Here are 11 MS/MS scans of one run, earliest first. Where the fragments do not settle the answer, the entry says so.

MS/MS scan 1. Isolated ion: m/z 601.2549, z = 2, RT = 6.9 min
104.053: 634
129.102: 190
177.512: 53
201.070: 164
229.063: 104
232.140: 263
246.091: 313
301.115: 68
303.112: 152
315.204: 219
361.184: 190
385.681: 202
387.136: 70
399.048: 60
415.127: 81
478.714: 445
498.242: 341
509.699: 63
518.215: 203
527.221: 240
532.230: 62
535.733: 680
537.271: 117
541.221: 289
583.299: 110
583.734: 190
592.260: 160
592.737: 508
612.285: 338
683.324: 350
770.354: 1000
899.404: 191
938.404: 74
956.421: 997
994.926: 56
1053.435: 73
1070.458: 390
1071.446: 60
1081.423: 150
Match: MNGESANHEGR
Confidence in the match: almost certain
Peak assignments: imm. M (104.053), b(2)-NH3 (229.063), y(2) (232.140), b(2) (246.091), internal NGE (301.115), b(3) (303.112), y(3) (361.184), y(7) 2+ (385.681), b(4)-NH3 (415.127), y(9) 2+ (478.714), y(4) (498.242), y(10)-NH3 2+ (527.221), y(10) 2+ (535.733), prec-NH3 2+ (592.737), y(5) (612.285), y(6) (683.324), y(7) (770.354), y(8) (899.404), y(9)-H2O (938.404), y(9) (956.421), y(10)-NH3 (1053.435), y(10) (1070.458)

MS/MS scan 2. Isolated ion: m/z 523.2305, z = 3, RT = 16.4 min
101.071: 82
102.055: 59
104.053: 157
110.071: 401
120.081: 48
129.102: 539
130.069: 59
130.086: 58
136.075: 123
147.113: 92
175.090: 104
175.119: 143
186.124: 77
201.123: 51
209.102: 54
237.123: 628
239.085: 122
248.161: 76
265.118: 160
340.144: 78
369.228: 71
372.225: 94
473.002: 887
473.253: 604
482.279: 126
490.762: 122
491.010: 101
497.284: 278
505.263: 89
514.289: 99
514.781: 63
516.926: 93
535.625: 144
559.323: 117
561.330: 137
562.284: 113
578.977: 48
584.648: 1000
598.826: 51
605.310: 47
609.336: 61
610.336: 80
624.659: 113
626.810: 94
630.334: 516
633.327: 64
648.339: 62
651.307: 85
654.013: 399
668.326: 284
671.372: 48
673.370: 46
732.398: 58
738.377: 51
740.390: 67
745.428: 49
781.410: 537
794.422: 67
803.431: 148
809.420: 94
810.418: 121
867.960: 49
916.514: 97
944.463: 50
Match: CYDAKNMHDMALR
Confidence in the match: highly likely
Peak assignments: imm. M (104.053), imm. H (110.071), imm. Y (136.075), y(1) (175.119), a(2) (239.085), y(4)-NH3 (473.253), y(5) (605.310), y(11) 2+ (651.307)
Likely interfering peptide: KLVSMPVAEGGYGKK (3+), giving y(1) (147.113), b(5) (559.323), y(6) (609.336), y(7) (738.377), y(8) (809.420)

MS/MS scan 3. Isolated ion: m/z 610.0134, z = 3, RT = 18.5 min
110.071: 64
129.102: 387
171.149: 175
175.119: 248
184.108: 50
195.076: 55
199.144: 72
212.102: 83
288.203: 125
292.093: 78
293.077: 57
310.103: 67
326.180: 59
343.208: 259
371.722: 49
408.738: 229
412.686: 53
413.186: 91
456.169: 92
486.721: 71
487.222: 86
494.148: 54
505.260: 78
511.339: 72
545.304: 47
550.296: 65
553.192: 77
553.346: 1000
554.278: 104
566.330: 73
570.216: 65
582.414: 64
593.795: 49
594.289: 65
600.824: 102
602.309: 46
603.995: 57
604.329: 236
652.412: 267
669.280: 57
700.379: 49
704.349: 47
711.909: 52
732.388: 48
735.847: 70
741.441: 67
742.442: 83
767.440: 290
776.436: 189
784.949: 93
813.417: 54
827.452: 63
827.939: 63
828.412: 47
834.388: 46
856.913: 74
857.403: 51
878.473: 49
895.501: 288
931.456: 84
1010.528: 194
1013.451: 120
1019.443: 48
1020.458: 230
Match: MKEEIVRIQRDALAR
Confidence in the match: about even
Peak assignments: y(1) (175.119), y(5) (545.304), y(14) 3+ (566.330), prec-NH3 3+ (604.329), y(12)-NH3 2+ (711.909), y(13)-NH3 2+ (776.436), y(13) 2+ (784.949), b(14) 2+ (827.452)

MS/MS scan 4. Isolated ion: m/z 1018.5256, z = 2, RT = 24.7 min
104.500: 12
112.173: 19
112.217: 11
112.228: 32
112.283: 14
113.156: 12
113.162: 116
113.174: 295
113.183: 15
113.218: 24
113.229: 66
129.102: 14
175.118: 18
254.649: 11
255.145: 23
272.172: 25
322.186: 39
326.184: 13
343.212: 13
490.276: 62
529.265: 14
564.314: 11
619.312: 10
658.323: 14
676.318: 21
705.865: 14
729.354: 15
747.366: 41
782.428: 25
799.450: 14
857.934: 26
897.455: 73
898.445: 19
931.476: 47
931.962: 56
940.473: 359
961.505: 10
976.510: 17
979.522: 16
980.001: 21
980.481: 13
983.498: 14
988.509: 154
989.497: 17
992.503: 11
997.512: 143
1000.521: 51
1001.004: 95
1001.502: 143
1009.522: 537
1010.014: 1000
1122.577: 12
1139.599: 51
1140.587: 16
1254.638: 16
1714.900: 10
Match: NGLNINRDQQYRIEFR
Confidence in the match: highly likely
Peak assignments: y(1) (175.118), y(2) (322.186), y(4) (564.314), y(10) 2+ (705.865), b(7) (782.428), b(14) 2+ (857.934), b(8) (897.455), b(15) 2+ (931.476), y(15) 2+ (961.505), prec-H2O 2+ (1009.522), prec-NH3 2+ (1010.014), y(8)-NH3 (1122.577), y(8) (1139.599), y(9) (1254.638)

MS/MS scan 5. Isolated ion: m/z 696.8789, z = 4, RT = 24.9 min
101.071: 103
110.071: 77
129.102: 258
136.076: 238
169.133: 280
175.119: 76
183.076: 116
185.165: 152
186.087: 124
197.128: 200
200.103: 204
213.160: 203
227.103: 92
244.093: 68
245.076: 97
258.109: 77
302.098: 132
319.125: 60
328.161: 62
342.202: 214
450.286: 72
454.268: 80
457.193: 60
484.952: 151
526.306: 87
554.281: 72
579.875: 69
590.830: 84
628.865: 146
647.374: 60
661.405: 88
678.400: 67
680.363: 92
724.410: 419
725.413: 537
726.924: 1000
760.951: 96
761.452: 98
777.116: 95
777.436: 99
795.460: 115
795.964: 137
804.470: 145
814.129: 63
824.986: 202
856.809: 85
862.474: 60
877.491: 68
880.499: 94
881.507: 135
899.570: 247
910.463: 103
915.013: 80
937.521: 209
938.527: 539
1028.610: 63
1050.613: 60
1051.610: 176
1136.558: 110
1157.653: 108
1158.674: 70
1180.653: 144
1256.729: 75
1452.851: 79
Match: AQQEPVKEPEPVPVVEEPKATLITR
Confidence in the match: highly likely
Peak assignments: imm. Q (101.071), y(1) (175.119), b(2)-NH3 (183.076), b(2) (200.103), b(3) (328.161), y(8) 2+ (450.286), internal EPVK (454.268), y(13) 3+ (484.952), internal PVVEE (554.281), y(11) 2+ (628.865), y(12) 2+ (678.400), internal PVKEPE (680.363), y(13) 2+ (726.924), y(15) 2+ (824.986), y(23) 3+ (862.474), y(16)-H2O 2+ (880.499), y(8) (899.570), b(8) (910.463), y(9) (1028.610), b(10) (1136.558), y(10) (1157.653), y(11) (1256.729), y(13) (1452.851)

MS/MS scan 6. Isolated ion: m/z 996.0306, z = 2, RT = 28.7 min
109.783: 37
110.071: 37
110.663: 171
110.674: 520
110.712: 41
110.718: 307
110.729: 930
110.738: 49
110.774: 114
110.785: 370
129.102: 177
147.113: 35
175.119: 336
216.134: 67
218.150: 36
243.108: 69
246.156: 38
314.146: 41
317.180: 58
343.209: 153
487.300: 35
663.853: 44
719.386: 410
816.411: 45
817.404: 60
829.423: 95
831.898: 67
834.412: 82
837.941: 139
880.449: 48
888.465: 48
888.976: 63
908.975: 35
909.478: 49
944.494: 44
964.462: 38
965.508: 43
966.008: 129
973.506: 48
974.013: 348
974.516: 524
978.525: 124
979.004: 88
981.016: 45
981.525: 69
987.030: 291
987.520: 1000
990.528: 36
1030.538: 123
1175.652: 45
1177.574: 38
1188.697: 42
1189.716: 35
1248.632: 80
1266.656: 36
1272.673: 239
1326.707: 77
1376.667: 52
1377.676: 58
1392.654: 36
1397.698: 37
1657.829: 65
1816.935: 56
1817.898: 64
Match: SKTPALQAFGRDMTQLAR
Confidence in the match: highly likely
Peak assignments: y(1) (175.119), b(2) (216.134), y(2) (246.156), b(3) (317.180), y(4) (487.300), y(6) (719.386), y(7)-H2O (816.411), y(15)-NH3 2+ (829.423), y(7) (834.412), y(15) 2+ (837.941), y(16) 2+ (888.465), b(17) 2+ (908.975), b(17) 2+ isotope (909.478), prec-H2O 2+ (987.030), prec-NH3 2+ (987.520), y(10)-NH3 (1177.574), b(12) (1272.673), y(12)-NH3 (1376.667), y(12)-NH3 isotope (1377.676), y(15)-NH3 (1657.829), b(17) (1816.935)

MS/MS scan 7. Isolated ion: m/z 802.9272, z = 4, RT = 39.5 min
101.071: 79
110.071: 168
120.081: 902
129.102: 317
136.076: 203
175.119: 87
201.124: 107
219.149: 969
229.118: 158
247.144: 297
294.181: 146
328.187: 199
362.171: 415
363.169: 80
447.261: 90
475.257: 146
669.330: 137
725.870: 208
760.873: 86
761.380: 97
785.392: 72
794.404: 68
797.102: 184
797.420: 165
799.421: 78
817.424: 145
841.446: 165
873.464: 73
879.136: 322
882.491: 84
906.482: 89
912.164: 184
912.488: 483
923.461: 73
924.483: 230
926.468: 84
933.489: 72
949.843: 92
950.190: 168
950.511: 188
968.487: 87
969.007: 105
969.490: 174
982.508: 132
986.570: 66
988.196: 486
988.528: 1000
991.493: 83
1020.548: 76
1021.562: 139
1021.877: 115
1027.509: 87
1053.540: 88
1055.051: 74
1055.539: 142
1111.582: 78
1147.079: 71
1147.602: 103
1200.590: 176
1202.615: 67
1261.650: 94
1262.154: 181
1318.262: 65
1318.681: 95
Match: FVDLVITQAIKEKASDIHFEPFEKEFK
Confidence in the match: almost certain
Peak assignments: imm. Q (101.071), imm. H (110.071), imm. F (120.081), y(1)-H2O (129.102), internal DL-CO (201.124), a(2) (219.149), internal DL (229.118), b(2) (247.144), y(2) (294.181), internal VDL (328.187), b(3) (362.171), a(4) (447.261), b(4) (475.257), y(10) 2+ (669.330), y(11) 2+ (725.870), y(21) 3+ (841.446), y(22) 3+ (879.136), y(7)-H2O (906.482), y(23) 3+ (912.164), y(7) (924.483), y(15) 2+ (926.468), y(24) 3+ (949.843), y(25) 3+ (988.196), y(25) 3+ isotope (988.528), y(8) (1053.540), y(17) 2+ (1055.051), y(18) 2+ (1111.582), y(19) 2+ (1147.079), y(9) (1200.590), y(20)-NH3 2+ (1202.615), y(21) 2+ (1261.650), y(21) 2+ isotope (1262.154)

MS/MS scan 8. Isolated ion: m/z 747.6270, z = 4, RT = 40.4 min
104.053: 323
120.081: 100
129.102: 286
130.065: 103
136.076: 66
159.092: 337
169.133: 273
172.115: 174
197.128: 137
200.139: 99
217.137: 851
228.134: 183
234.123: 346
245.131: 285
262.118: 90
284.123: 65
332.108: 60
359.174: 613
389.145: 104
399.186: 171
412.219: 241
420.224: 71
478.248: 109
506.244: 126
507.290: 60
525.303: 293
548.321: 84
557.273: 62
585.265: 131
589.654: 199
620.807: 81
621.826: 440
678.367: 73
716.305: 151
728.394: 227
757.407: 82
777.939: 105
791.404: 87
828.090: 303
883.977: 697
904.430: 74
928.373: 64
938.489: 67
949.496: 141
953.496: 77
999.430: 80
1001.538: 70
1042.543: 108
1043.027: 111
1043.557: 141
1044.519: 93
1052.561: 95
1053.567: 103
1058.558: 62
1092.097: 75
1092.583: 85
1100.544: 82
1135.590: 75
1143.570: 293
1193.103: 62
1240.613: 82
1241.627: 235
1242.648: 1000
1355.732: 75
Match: MINFPVSDWMPDAKIPSGPIQDKWSK
Confidence in the match: almost certain
Peak assignments: imm. M (104.053), imm. F (120.081), y(1)-H2O (129.102), imm. W (159.092), internal PV-CO (169.133), internal PV (197.128), internal AK (200.139), a(2) (217.137), internal IN (228.134), internal NF-CO (234.123), b(2) (245.131), internal NF (262.118), internal PDA (284.123), b(3) (359.174), internal SDW (389.145), internal PVSD (399.186), internal PDAK (412.219), y(3) (420.224), a(4) (478.248), b(4) (506.244), internal PDAKI (525.303), y(4) (548.321), internal PVSDW (585.265), y(16) 3+ (589.654), y(11) 2+ (621.826), y(12) 2+ (678.367), internal PVSDWM (716.305), y(14) 2+ (777.939), y(6) (791.404), y(22) 3+ (828.090), y(16) 2+ (883.977), b(8) (904.430), y(17) 2+ (949.496), y(8) (1001.538), y(18) 2+ (1042.543), y(9) (1058.558), y(20) 2+ (1143.570), y(21) 2+ (1193.103), y(22) 2+ (1241.627), y(11) (1242.648), y(12) (1355.732)

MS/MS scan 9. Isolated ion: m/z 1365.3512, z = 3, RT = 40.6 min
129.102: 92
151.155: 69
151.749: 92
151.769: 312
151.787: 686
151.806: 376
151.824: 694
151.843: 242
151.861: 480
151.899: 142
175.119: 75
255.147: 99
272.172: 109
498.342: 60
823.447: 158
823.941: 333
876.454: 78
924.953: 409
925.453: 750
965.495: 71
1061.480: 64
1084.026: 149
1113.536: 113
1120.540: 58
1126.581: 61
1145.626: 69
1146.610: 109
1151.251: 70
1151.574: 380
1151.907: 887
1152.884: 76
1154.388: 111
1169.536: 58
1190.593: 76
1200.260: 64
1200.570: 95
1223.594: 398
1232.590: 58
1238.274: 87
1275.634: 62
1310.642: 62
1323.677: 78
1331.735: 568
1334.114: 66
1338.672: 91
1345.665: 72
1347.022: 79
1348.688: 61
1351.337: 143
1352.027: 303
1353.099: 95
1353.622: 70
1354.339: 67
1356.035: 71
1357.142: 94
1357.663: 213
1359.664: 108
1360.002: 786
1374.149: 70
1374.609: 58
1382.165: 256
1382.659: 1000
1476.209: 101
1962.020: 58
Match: VVLDTDNARFGGFGRQDVSMPHFTDGEGNLSLYLLPR
Confidence in the match: about even
Peak assignments: y(1) (175.119), y(2)-NH3 (255.147), y(2) (272.172), y(4) (498.342), b(17) 2+ (924.953), b(17) 2+ isotope (925.453), b(22) 2+ (1200.570), y(12) (1331.735), prec-NH3 3+ (1359.664), b(25) 2+ (1382.165)

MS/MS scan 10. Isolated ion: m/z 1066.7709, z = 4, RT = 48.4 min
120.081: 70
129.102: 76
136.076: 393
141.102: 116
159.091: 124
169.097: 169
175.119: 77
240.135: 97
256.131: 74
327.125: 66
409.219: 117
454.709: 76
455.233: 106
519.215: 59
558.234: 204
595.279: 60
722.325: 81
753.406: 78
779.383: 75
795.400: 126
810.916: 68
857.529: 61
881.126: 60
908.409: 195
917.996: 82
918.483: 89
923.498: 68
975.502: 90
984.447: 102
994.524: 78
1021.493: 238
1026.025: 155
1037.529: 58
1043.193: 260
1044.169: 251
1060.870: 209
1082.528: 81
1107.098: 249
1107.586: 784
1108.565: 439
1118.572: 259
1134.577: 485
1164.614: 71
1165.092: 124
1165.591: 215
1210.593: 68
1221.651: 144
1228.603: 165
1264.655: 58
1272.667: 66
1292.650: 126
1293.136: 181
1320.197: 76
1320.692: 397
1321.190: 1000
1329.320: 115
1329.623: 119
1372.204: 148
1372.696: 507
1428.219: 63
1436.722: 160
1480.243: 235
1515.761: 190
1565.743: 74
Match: AHDMPLGWLLPNDGYGAGYGQTDTLDGNIANLKSLADYAR
Confidence in the match: highly likely
Peak assignments: imm. Y (136.076), imm. W (159.091), y(1) (175.119), y(3) (409.219), b(8) 2+ (454.709), y(5) (595.279), b(7) (722.325), y(14) 2+ (753.406), y(7) (795.400), y(15) 2+ (810.916), b(8) (908.409), y(17) 2+ (917.996), y(8) (923.498), y(18) 2+ (975.502), b(9) (1021.493), y(19) 2+ (1026.025), y(30) 3+ (1044.169), y(21) 2+ (1118.572), b(10) (1134.577), y(11) (1221.651), y(23) 2+ (1228.603), y(25) 2+ (1292.650), y(30) 2+ (1565.743)

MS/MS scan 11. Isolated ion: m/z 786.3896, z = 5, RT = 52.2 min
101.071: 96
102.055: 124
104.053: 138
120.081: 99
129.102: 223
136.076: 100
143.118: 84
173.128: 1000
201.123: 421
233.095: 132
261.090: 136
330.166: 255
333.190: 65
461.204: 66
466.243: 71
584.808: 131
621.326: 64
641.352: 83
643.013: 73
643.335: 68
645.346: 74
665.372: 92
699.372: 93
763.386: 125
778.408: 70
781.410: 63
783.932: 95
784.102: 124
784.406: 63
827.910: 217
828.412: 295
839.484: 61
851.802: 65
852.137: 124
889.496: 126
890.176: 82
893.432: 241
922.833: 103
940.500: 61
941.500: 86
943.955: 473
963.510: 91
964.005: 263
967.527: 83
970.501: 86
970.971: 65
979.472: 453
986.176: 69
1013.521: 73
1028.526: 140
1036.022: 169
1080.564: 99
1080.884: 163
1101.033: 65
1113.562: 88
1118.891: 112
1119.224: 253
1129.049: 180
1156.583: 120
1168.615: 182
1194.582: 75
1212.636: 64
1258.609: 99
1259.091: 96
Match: TVEMLDGVQARLVGAMGELATMEEDLPKYDAKGYAR
Confidence in the match: almost certain
Peak assignments: imm. Q (101.071), imm. E (102.055), imm. M (104.053), imm. Y (136.076), a(2) (173.128), b(2) (201.123), internal TM (233.095), internal EM (261.090), b(3) (330.166), y(6) 2+ (333.190), b(4) (461.204), y(4) (466.243), y(10) 2+ (584.808), y(11) 2+ (641.352), y(6) (665.372), y(13) 2+ (763.386), y(14) 2+ (827.910), y(14) 2+ isotope (828.412), y(15) 2+ (893.432), y(16) 2+ (943.955), y(17)-NH3 2+ (970.971), y(17) 2+ (979.472), y(28) 3+ (1028.526), y(18) 2+ (1036.022), y(30) 3+ (1080.564), y(31) 3+ (1118.891), y(31) 3+ isotope (1119.224), y(20) 2+ (1129.049), y(32) 3+ (1156.583), y(10) (1168.615), y(21) 2+ (1194.582), y(23) 2+ (1258.609)

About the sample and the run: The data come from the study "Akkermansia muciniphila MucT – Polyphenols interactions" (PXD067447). Source organism: Akkermansia muciniphila ATCC BAA-835. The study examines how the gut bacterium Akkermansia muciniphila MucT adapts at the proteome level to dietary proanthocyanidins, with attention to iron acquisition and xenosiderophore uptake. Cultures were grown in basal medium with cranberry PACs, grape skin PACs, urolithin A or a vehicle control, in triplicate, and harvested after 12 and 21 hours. enzyme=trypsin. Peptides were fragmented with HCD and the spectra were recorded on Orbitrap Exploris 480.